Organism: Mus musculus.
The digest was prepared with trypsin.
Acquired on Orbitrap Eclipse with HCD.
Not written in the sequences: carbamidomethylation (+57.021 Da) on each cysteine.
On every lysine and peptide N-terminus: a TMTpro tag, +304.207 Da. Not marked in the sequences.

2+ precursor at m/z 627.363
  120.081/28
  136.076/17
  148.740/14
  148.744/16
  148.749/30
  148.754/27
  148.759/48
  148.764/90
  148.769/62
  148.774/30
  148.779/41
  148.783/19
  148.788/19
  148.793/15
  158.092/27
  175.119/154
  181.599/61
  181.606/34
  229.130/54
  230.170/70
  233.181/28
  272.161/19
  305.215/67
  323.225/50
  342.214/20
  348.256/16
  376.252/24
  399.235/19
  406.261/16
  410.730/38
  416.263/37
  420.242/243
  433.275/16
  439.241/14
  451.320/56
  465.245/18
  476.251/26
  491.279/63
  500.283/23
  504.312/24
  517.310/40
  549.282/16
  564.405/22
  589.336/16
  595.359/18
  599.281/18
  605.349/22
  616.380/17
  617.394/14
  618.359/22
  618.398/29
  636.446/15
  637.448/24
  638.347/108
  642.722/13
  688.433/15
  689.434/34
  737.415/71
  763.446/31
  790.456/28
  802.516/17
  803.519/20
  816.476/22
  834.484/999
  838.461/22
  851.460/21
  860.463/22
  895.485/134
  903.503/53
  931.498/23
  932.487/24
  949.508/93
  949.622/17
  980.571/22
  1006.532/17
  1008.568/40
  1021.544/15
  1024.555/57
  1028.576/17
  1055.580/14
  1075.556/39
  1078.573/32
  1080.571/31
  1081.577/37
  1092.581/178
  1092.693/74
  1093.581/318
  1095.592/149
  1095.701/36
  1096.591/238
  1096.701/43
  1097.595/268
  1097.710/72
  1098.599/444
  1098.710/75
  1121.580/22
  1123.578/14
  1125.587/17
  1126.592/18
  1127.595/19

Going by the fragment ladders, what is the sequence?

The precursor is at m/z 627.363, its charge is 2+, and its neutral mass is 1252.711 Da.

Reading from the C-terminal end, the y series starts at water plus a proton (19.018):
y1 175.119: +156.101 = R
y 416.263: +241.144 = maybe L/I + Q; order not shown
y 517.310: +101.047 = T
y 616.380: +99.070 = V
y 763.446: +147.066 = F
y 834.484: +71.038 = A
From the final y ion to the whole peptide (MH+): 419.23 = a gap consistent with D, after taking off the terminal +304.21

b ladder (N-terminus first), start = proton (1.007):
b1 420.242: +419.235 = a gap consistent with D, after taking off the terminal +304.21
b2 491.279: +71.037 = A
b3 638.347: +147.068 = F
b4 737.415: +99.068 = V
b5 838.461: +101.046 = T
b6 895.485: +57.024 = G
b7 1008.568: +113.083 = L/I
Delta (MH+ - H2O - last b): 227.14 = maybe A + R, or L/I + N, or Q + V; order not shown

The complement of y 175.119 lies 71.04 from b 1008.568: A

The steps fix {419.235}AFVTGLAR, where a mass stands for residues that they leave open. Any L could be I.

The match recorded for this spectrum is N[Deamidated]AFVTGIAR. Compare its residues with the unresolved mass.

Gap 419.235 -> [TMTpro]-N[Deamidated] (419.234)
The peptide's calculated mass is 1252.710 Da.

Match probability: 99%
Annotation: 120.081 immonium F; 158.092 y1-NH3+; 175.119 y1+; 229.130 y2-NH3+; 272.161 TGI internal; 305.215 whole tag; 342.214 y3-NH3+; 399.235 y4-NH3+; 416.263 y4+; 420.242 b1+; 491.279 b2+; 500.283 y5-NH3+; 517.310 y5+; 616.380 y6+; 618.359 precursor-H2O++; 638.347 b3+; 737.415 b4+; 763.446 y7+; 816.476 y8-H2O+; 834.484 y8+; 838.461 b5+; 895.485 b6+; 980.571 a7+; 1008.568 b7+